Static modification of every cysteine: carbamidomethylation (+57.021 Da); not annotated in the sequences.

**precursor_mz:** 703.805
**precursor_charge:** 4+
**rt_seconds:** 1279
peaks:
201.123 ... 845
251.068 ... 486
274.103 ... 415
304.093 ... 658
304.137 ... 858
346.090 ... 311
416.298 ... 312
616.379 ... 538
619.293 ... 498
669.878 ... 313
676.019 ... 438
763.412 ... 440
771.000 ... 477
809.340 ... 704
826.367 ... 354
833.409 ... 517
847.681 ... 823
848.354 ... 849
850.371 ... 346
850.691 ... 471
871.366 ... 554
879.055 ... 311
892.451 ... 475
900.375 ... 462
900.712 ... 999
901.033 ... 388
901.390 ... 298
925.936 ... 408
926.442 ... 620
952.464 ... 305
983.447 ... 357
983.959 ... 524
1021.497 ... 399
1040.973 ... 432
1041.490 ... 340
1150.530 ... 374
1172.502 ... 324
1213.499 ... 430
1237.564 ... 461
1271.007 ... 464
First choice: ISADDDDDDGEKEGLSEEEM[Oxidation]AELRK
Reliability: high
Modifications: oxidation on M20; Monoisotopic mass: 2811.1876 Da; Cleavages seen: 15 of 24; Observed mass: 2811.191 Da; Residues the ladder does not order: G10-L15, A21-E22, L23-K25
Explained peaks: 201.123 = b_2, 274.103 = internal SAD, 346.090 = internal DDD, 416.298 = y_3, 616.379 = y_5, 619.293 = y_10 2+, 763.412 = y_6, 771.000 = y_20 3+, 809.340 = y_21 3+, 847.681 = y_22 3+, 871.366 = y_23 3+, 892.451 = y_7, 900.375 = y_24 3+, 900.712 = y_24 3+ 13C, 925.936 = y_16 2+, 926.442 = y_16 2+ 13C, 983.447 = y_17 2+, 1021.497 = y_8, 1040.973 = y_18 2+, 1150.530 = y_9, 1213.499 = y_21 2+, 1237.564 = y_10, 1271.007 = y_22 2+

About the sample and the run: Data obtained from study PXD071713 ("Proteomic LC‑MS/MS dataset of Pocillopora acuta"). Organism: Pocillopora acuta. Sample conditions: material: whole larvae (pool of 10); time: planula larva. Proteins were cut into peptides with trypsin. Fragmentation was carried out by HCD, with Q Exactive HF as the instrument.